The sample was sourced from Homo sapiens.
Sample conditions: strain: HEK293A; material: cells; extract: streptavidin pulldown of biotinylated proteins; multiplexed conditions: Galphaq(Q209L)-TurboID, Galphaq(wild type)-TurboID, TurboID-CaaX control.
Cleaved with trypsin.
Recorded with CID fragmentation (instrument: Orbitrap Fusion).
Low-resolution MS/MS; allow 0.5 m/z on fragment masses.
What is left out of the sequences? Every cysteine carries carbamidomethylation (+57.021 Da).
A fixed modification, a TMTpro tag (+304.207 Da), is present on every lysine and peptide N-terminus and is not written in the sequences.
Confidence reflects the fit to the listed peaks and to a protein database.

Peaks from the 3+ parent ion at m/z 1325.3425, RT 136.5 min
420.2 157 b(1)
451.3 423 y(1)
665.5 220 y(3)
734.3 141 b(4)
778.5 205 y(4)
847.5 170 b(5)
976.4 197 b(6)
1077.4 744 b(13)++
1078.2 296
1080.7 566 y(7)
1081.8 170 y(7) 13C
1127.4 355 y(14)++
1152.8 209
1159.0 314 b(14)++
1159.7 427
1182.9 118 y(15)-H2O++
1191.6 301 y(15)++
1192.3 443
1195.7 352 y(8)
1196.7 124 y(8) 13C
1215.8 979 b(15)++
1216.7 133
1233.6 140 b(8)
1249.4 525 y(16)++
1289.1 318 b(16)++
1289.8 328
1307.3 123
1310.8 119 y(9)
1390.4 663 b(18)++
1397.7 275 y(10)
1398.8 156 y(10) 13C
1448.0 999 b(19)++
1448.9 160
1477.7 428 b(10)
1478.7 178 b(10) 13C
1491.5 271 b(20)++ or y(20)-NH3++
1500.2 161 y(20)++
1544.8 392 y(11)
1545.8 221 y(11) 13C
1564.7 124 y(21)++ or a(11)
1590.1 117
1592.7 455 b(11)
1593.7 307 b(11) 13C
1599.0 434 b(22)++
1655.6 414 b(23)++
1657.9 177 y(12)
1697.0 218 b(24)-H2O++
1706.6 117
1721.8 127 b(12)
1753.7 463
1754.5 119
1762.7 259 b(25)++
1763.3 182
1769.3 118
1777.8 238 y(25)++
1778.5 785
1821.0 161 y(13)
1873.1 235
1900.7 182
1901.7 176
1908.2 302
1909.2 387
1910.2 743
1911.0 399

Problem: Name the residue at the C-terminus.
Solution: Residue: lysine (K).

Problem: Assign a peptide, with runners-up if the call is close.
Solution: DGEQIEQEEDDEKYIFSDDSSQLTIK (99%)